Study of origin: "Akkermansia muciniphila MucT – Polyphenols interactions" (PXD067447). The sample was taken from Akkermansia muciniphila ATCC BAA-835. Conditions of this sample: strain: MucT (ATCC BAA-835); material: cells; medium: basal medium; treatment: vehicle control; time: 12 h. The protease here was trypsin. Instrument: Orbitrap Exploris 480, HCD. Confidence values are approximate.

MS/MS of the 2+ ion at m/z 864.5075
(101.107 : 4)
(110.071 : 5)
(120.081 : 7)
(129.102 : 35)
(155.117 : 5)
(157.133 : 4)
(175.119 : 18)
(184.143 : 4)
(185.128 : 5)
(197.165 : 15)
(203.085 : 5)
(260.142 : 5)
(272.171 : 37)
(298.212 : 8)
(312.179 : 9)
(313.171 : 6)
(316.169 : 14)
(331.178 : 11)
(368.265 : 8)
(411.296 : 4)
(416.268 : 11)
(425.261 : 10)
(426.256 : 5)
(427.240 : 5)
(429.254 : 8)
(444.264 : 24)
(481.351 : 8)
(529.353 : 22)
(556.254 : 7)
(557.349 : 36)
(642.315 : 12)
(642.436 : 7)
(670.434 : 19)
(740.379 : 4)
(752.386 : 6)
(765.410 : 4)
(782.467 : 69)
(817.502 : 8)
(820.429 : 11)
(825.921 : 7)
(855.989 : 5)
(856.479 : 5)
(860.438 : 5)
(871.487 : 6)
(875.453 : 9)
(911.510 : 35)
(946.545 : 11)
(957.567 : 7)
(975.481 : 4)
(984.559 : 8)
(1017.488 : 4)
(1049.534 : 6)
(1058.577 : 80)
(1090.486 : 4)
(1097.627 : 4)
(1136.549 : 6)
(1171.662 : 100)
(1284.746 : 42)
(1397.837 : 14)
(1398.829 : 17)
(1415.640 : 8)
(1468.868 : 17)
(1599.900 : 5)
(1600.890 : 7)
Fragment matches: 101.11 (a1) | 110.07 (imm(H)) | 120.08 (imm(F)) | 157.13 (internal AL-CO) | 175.12 (y1) | 185.13 (internal AL) | 203.09 (internal MA) | 260.14 (b2) | 298.21 (internal ALI) | 312.18 (y2) | 313.17 (b3-H2O) | 316.17 (internal MAL) | 331.18 (b3) | 411.30 (internal ALIL) | 416.27 (a4) | 425.26 (y3) | 426.26 (b4-H2O) | 427.24 (b4-NH3) | 429.25 (internal MALI) | 444.26 (b4) | 529.35 (a5) | 557.35 (b5) | 642.44 (a6) | 670.43 (b6) | 782.47 (y6) | 817.50 (b7) | 855.99 (parent-NH3++) | 911.51 (y7) | 946.55 (b8) | 1058.58 (y8) | 1171.66 (y9) | 1284.75 (y10) | 1397.84 (y11) | 1398.83 (b12-H2O) | 1468.87 (y12) | 1599.90 (y13) | 1600.89 (y13 M+1)
Top candidate: KMALILFEPFIIHR
Confidence: firm
Modified residues: none; Elemental formula: C84H134N20O17S; Calculated mass: 1726.9957 Da; Precursor error: +2.8 ppm; Intensity explained: 73%; Cleavages seen: 11 of 13; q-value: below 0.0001; From protein: DNA-directed RNA polymerase subunit beta' (rpoC, B2UQY1); Protein's organism: Akkermansia muciniphila; Precursor neutral mass: 1727.000 Da